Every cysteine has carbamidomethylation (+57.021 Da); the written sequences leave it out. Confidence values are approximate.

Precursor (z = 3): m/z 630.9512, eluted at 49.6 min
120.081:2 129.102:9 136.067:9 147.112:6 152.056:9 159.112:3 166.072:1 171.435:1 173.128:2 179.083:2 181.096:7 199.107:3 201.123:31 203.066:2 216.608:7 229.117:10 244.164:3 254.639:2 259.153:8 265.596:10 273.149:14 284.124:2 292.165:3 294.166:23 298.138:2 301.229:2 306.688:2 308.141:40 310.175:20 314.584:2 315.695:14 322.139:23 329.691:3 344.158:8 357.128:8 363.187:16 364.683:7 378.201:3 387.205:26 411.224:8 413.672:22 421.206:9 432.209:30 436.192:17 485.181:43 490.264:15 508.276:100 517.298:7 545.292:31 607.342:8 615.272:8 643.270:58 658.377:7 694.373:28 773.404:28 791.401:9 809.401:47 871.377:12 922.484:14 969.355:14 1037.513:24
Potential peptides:
1. RHS[+79.9663]S[+79.9663]LIDIDSVPTYK (firm)
Modified residues: phosphorylation on S3 and phosphorylation on S4
Calculated mass: 1889.8326 Da
Cleavages seen: 11 of 14
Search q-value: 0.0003
Source protein: RAS guanyl-releasing protein 2 (RASGRP2, Q7LDG7)
Fragment ions:
147.112: y(1)
310.175: y(2)
411.224: y(3)
508.276: y(4)
254.639: y(4)++
607.342: y(5)
694.373: y(6)
809.401: y(7)
922.484: y(8)
1037.513: y(9)
294.166: b(2)
314.584: b(4)++
969.355: b(7)
485.181: b(7)++
129.102: y(1)-H2O
292.165: y(2)-H2O
490.264: y(4)-H2O
363.187: b(3)-H3PO4
265.596: b(4)-H3PO4++
643.270: b(5)-H3PO4
322.139: b(5)-H3PO4++
871.377: b(7)-H3PO4
436.192: b(7)-H3PO4++
181.096: int PT-H2O
199.107: int PT
201.123: int ID-CO
203.066: int DS
229.117: int ID

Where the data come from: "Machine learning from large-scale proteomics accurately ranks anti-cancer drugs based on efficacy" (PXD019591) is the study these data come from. Sample source (organism): Homo sapiens. Sample conditions: material: cancer cell line. Protease: trypsin. Note that the instrument was Q Exactive Plus.